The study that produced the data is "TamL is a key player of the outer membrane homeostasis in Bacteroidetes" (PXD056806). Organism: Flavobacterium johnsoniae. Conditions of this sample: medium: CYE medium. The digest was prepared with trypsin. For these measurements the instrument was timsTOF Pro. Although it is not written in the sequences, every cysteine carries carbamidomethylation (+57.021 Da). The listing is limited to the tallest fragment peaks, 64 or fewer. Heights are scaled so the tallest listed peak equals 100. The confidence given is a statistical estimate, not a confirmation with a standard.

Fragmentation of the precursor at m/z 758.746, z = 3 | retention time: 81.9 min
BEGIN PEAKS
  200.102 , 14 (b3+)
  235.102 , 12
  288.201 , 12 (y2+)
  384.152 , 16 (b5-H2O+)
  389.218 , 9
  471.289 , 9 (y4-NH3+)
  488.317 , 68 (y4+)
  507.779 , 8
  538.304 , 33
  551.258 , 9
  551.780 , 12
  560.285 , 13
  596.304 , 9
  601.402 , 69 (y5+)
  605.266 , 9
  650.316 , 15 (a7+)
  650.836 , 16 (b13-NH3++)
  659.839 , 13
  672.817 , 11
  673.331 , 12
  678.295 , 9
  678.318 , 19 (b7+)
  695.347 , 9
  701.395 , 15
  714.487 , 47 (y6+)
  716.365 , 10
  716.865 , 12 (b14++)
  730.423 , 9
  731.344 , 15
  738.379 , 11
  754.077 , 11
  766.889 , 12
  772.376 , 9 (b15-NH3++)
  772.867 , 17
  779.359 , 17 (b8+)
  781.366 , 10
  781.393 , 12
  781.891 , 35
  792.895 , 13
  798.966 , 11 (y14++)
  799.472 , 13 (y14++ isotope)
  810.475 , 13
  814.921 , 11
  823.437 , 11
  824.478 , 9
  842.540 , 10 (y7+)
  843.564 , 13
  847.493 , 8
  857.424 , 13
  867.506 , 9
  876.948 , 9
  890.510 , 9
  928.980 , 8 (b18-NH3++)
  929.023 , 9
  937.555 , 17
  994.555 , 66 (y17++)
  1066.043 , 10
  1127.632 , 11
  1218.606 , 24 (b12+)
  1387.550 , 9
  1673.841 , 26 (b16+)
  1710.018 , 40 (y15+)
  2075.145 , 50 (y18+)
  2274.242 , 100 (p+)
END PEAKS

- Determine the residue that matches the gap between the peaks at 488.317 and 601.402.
  Subtraction gives 113.085, which matches the residue mass of leucine or isoleucine (L/I) (113.084).

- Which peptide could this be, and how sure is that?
  AGASDYITKPVDVDQLLSLLR
Conf.: 0.99

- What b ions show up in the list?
  b3, b7, b8, b12, b14 and b16.

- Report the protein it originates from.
  histidine kinase (BKM63_15460, A0A1J7BR68), residues 1163 to 1183; the same sequence is also encoded elsewhere (other genes: 1).

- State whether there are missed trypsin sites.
  No missed cleavages.